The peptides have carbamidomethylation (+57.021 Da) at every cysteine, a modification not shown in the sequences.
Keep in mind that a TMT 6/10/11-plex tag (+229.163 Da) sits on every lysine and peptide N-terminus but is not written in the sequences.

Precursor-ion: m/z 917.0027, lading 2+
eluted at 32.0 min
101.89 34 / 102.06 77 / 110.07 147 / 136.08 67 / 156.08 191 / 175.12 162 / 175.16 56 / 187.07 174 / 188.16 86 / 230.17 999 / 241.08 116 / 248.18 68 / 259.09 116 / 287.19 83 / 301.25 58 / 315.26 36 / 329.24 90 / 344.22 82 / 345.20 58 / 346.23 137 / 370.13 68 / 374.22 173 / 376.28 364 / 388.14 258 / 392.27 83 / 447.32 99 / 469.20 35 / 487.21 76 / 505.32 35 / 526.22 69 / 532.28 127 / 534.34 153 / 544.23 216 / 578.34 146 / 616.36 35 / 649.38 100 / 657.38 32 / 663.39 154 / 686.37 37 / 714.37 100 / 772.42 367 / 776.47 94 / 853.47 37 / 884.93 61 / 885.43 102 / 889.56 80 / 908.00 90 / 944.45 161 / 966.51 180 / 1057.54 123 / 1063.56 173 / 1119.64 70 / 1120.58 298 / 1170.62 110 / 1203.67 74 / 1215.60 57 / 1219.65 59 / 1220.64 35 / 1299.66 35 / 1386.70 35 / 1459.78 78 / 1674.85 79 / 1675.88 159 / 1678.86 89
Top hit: GSPNETELIESAK
Match confidence: 99%
Molecular formula: C73[13C]8H135N17[15N]2O28
Calculated monoisotopic mass: 1831.9933 Da
Matched intensity: 41%
Bond coverage: 9 of 12
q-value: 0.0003
Protein match: E3 ubiquitin-protein ligase RNF213 (RNF213, Q63HN8)
Organism: Homo sapiens
Observed mass: 1831.991 Da
Stretches of unproven order: P3-E5, T6-E7
Assigned peaks: 376.28 y1; 447.32 y2; 534.34 y3; 663.39 y4; 776.47 y5; 889.56 y6; 1119.64 y8; 1459.78 y11; 287.19 b1; 374.22 b2; 714.37 b5; 944.45 b7; 1057.54 b8; 1170.62 b9; 1299.66 b10; 1386.70 b11; 346.23 a2; 686.37 a5; 908.00 precursor-18^2; 102.06 imm. E; 230.17 intact tag

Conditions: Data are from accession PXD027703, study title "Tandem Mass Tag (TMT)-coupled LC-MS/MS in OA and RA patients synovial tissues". Organism(s): Homo sapiens. The sample: run type: fraction series; material: synovial tissue; mixed groups: rheumatoid arthritis pools and osteoarthritis pools; extract: high pH reversed-phase peptide fraction. Proteins were digested with trypsin. Peptides were fragmented with HCD and the spectra were recorded on Q Exactive.